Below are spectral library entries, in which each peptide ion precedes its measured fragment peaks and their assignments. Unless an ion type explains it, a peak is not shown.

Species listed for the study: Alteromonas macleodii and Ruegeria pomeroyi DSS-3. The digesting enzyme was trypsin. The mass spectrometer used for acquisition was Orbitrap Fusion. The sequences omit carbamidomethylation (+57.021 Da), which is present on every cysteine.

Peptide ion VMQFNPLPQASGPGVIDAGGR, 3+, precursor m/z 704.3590
  <p m="158.092" h="88"/> "y1-NH3"
  <p m="175.119" h="397"/> "y1"
  <p m="203.121" h="290"/> "a2"
  <p m="212.103" h="135"/> "internal-GPG"
  <p m="231.115" h="223"/> "b2"
  <p m="254.150" h="327"/> "internal-PGV"
  <p m="289.162" h="97"/> "y3"
  <p m="297.156" h="478"/> "internal-PQA"
  <p m="311.171" h="85"/> "internal-GPGV"
  <p m="325.187" h="178"/> "internal-NPL"
  <p m="359.173" h="412"/> "b3"
  <p m="360.199" h="999"/> "y4"
  <p m="384.188" h="136"/> "internal-PQAS"
  <p m="390.175" h="169"/> "internal-QFN"
  <p m="421.230" h="379"/> "y9 2+"
  <p m="475.226" h="502"/> "y5"
  <p m="506.244" h="101"/> "b4"
  <p m="521.215" h="90"/> "internal-MQFN"
  <p m="588.310" h="782"/> "y6"
  <p m="603.253" h="152"/> "b5-NH3"
  <p m="620.288" h="353"/> "b5"
  <p m="632.324" h="131"/> "y14-H2O 2+"
  <p m="632.823" h="166"/> "y14-NH3 2+"
  <p m="641.330" h="298"/> "y14 2+"
  <p m="641.836" h="302"/> "y14 2+ isotope"
  <p m="687.381" h="199"/> "y7"
  <p m="717.337" h="138"/> "b6"
  <p m="744.400" h="393"/> "y8"
  <p m="813.403" h="246"/> "b7-NH3"
  <p m="830.422" h="273"/> "b7"
  <p m="841.453" h="932"/> "y9"
  <p m="898.473" h="592"/> "y10"
  <p m="985.506" h="710"/> "y11"
  <p m="1056.544" h="567"/> "y12"
  <p m="1184.598" h="105"/> "y13"
  <p m="1281.652" h="603"/> "y14"
Match confidence: 99%

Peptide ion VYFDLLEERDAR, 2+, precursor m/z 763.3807
  <p m="158.092" h="29"/> "y1-NH3"
  <p m="159.077" h="20"/> "internal-DA-CO"
  <p m="175.119" h="372"/> "y1"
  <p m="187.071" h="46"/> "internal-DA"
  <p m="229.129" h="67"/> "y2-NH3"
  <p m="235.144" h="204"/> "a2"
  <p m="246.156" h="999"/> "y2"
  <p m="263.138" h="101"/> "b2"
  <p m="361.182" h="52"/> "y3"
  <p m="376.185" h="21"/> "internal-FDL"
  <p m="426.164" h="28"/> "internal-YFD"
  <p m="501.272" h="240"/> "y8 2+"
  <p m="525.233" h="51"/> "b4"
  <p m="629.297" h="26"/> "y5-NH3"
  <p m="754.874" h="53"/> "p-NH3 2+"
  <p m="758.339" h="105"/> "y6-NH3"
  <p m="871.422" h="85"/> "y7-NH3"
  <p m="1099.535" h="87"/> "y9-NH3"
  <p m="1165.579" h="24"/> "b9"
  <p m="1280.612" h="468"/> "b10"
Match confidence: 90%

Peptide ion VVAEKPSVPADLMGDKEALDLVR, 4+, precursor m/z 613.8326
  <p m="157.097" h="37"/> "internal-PS-CO"
  <p m="157.133" h="278"/> "internal-AL-CO"
  <p m="167.081" h="127"/> "internal-PS-H2O"
  <p m="169.097" h="94"/> "internal-PA"
  <p m="171.113" h="74"/> "internal-VA"
  <p m="171.149" h="999"/> "a2"
  <p m="173.092" h="122"/> "internal-AE-CO"
  <p m="175.119" h="267"/> "y1"
  <p m="185.092" h="123"/> "internal-PS"
  <p m="185.128" h="248"/> "internal-AL"
  <p m="199.144" h="382"/> "b2"
  <p m="201.087" h="178"/> "internal-AE"
  <p m="201.123" h="113"/> "internal-DL-CO"
  <p m="229.118" h="84"/> "internal-DL"
  <p m="240.134" h="279"/> "internal-EK-H2O"
  <p m="257.162" h="36"/> "y2-NH3"
  <p m="258.145" h="62"/> "internal-EK"
  <p m="266.150" h="164"/> "internal-PSV-H2O"
  <p m="270.181" h="61"/> "b3"
  <p m="274.187" h="47"/> "y2"
  <p m="284.124" h="433"/> "internal-PAD"
  <p m="284.160" h="131"/> "internal-PSV"
  <p m="300.155" h="99"/> "internal-VAE"
  <p m="311.171" h="38"/> "internal-AEK-H2O"
  <p m="329.182" h="60"/> "internal-AEK"
  <p m="387.271" h="365"/> "y3"
  <p m="397.208" h="181"/> "internal-PADL"
  <p m="399.224" h="63"/> "b4"
  <p m="412.255" h="103"/> "internal-KPSV"
  <p m="472.282" h="61"/> "y8 2+"
  <p m="502.299" h="180"/> "y4"
  <p m="527.321" h="38"/> "b5"
  <p m="528.247" h="58"/> "internal-PADLM"
  <p m="548.287" h="141"/> "y15 3+"
  <p m="558.306" h="104"/> "y10 2+"
  <p m="623.825" h="178"/> "y11 2+"
  <p m="680.367" h="184"/> "y12 2+"
  <p m="686.421" h="307"/> "y6"
  <p m="693.389" h="47"/> "b7-H2O"
  <p m="711.405" h="91"/> "b7"
  <p m="737.881" h="197"/> "y13 2+"
  <p m="752.060" h="44"/> "y21 3+"
  <p m="773.400" h="186"/> "y14 2+"
  <p m="785.082" h="37"/> "y22 3+"
  <p m="792.462" h="37"/> "b8-H2O"
  <p m="810.473" h="114"/> "b8"
  <p m="815.461" h="311"/> "y7"
  <p m="821.926" h="785"/> "y15 2+"
  <p m="871.460" h="57"/> "y16 2+"
  <p m="914.978" h="47"/> "y17 2+"
  <p m="943.558" h="182"/> "y8"
  <p m="954.497" h="36"/> "y18-H2O 2+"
  <p m="963.503" h="361"/> "y18 2+"
  <p m="1058.583" h="81"/> "y9"
  <p m="1115.604" h="389"/> "y10"
  <p m="1246.645" h="206"/> "y11"
  <p m="1359.733" h="83"/> "y12"
  <p m="1474.761" h="43"/> "y13"
  <p m="1642.849" h="161"/> "y15"
Match confidence: 99%

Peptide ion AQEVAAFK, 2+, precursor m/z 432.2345
  <p m="171.113" h="99"/> "internal-VA"
  <p m="172.106" h="77"/> "a2"
  <p m="183.076" h="846"/> "b2-NH3"
  <p m="191.118" h="75"/> "internal-AF-CO"
  <p m="200.103" h="811"/> "b2"
  <p m="201.123" h="189"/> "internal-EV-CO"
  <p m="211.107" h="39"/> "internal-EV-H2O"
  <p m="219.113" h="33"/> "internal-AF"
  <p m="229.118" h="142"/> "internal-EV"
  <p m="230.113" h="31"/> "internal-QE-CO"
  <p m="240.097" h="53"/> "internal-QE-H2O"
  <p m="242.149" h="163"/> "internal-VAA"
  <p m="258.108" h="59"/> "internal-QE"
  <p m="268.165" h="22"/> "y5 2+"
  <p m="276.170" h="157"/> "y2-H2O"
  <p m="282.145" h="314"/> "internal-EVA-H2O"
  <p m="290.149" h="45"/> "internal-AAF"
  <p m="294.181" h="999"/> "y2"
  <p m="300.155" h="345"/> "internal-EVA"
  <p m="312.118" h="84"/> "b3-NH3"
  <p m="329.145" h="161"/> "b3"
  <p m="339.166" h="26"/> "internal-QEV-H2O"
  <p m="357.175" h="28"/> "internal-QEV"
  <p m="365.218" h="534"/> "y3"
  <p m="371.192" h="260"/> "internal-EVAA"
  <p m="387.710" h="312"/> "y7-H2O 2+"
  <p m="410.203" h="49"/> "b4-H2O"
  <p m="411.187" h="317"/> "b4-NH3"
  <p m="436.255" h="715"/> "y4"
  <p m="481.241" h="88"/> "b5-H2O"
  <p m="482.225" h="157"/> "b5-NH3"
  <p m="535.323" h="442"/> "y5"
  <p m="646.355" h="210"/> "y6-H2O"
  <p m="664.365" h="983"/> "y6"
  <p m="775.397" h="463"/> "y7-NH3"
  <p m="792.422" h="32"/> "y7"
Match confidence: 99%